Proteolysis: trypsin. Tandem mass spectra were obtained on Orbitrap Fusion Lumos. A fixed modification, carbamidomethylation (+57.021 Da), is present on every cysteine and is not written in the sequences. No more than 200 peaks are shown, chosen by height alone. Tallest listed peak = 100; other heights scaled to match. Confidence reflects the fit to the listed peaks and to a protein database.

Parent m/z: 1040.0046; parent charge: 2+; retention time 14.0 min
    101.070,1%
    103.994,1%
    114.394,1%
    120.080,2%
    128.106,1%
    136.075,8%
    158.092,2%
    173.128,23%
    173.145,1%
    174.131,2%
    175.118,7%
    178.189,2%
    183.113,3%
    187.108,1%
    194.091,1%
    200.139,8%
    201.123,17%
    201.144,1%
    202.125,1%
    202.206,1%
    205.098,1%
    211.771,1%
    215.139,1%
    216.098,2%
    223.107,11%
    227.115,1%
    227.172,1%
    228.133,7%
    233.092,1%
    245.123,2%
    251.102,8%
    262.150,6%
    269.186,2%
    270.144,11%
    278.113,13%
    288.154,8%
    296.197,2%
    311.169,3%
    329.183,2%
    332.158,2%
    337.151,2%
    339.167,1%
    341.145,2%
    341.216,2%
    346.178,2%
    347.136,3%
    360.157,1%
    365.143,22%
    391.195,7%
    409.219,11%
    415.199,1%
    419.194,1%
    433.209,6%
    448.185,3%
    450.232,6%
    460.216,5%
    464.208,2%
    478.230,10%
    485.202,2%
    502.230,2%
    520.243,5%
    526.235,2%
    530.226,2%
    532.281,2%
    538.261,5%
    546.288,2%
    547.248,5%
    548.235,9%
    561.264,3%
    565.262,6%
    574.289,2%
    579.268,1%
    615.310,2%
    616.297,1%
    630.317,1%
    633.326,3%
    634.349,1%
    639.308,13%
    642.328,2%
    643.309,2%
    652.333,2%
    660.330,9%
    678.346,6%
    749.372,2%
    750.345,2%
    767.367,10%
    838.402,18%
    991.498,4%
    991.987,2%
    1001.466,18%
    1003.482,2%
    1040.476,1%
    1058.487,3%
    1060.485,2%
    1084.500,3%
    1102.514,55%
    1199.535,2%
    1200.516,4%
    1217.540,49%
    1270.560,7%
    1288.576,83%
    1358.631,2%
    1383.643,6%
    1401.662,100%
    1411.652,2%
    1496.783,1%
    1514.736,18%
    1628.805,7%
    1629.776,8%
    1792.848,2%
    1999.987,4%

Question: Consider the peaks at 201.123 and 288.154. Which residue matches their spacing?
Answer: The two peaks differ by 87.031; this matches serine (S), residue mass 87.032.

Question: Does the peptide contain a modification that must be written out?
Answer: No, none to report.

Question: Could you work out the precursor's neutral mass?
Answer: 2077.995 Da, found by subtracting 1.00728 from the m/z and multiplying the difference by 2.

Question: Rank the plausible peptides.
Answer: TVSYNILADTYAQTEFSR
Estimated confidence: 0.99

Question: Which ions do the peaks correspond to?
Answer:
101.070	immonium Q
120.080	immonium F
136.075	immonium Y
158.092	y1-NH3
173.128	a2
174.131	a2 iso1
175.118	y1
183.113	b2-H2O
187.108	int(VS)
200.139	int(NI-CO)
201.123	b2
201.144	int(NI-CO) iso1
202.125	b2 iso1
223.107	int(SY-CO)
228.133	int(NI)
233.092	int(SY-H2O)
245.123	y2-NH3
251.102	int(SY)
262.150	y2
270.144	b3-H2O
278.113	int(YN)
288.154	b3
341.216	int(NIL)
347.136	int(SYN-H2O)
365.143	int(SYN)
391.195	int(YNI)
409.219	y3
433.209	b4-H2O
478.230	int(SYNI)
538.261	y4
547.248	b5-H2O
548.235	b5-NH3
565.262	b5
639.308	y5
660.330	b6-H2O
678.346	b6
750.345	y6-NH3
767.367	y6
838.402	y7
1001.466	y8
1084.500	y9-H2O
1102.514	y9
1199.535	y10-H2O
1200.516	y10-NH3
1217.540	y10
1270.560	y11-H2O
1288.576	y11
1383.643	y12-H2O
1401.662	y12
1514.736	y13